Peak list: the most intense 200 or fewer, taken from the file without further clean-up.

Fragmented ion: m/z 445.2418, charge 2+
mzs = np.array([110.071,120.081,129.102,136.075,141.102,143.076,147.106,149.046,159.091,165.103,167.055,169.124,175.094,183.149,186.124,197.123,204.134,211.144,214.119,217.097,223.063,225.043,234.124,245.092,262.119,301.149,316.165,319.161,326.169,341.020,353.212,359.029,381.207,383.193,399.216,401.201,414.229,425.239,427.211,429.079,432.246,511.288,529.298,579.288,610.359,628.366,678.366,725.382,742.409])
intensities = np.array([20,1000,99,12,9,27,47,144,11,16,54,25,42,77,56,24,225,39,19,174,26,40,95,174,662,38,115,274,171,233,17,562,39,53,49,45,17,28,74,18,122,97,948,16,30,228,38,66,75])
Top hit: FNVPLDGK (confidence 99%)
Modifications: none | Monoisotopic mass: 888.4705 Da | Precursor mass error: -1.7 ppm | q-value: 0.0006 | Cleavage: one end was not made by the enzyme | Residues the ladder does not order: G7-K8
Peak labels:
immonium F: 120.08
y1-18: 129.10
int PL-28: 183.15
y2-18: 186.12
y2: 204.13
int PL: 211.14
int NV: 214.12
a2: 234.12
b2-17: 245.09
b2: 262.12
y3-18: 301.15
y3: 319.16
int PLD: 326.17
int PLDG: 383.19
int VPLD: 425.24
y4: 432.25
y5-18: 511.29
y5: 529.30
y6-18: 610.36
y6: 628.37
y7-17: 725.38
y7: 742.41

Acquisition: Protease for the digest: trypsin.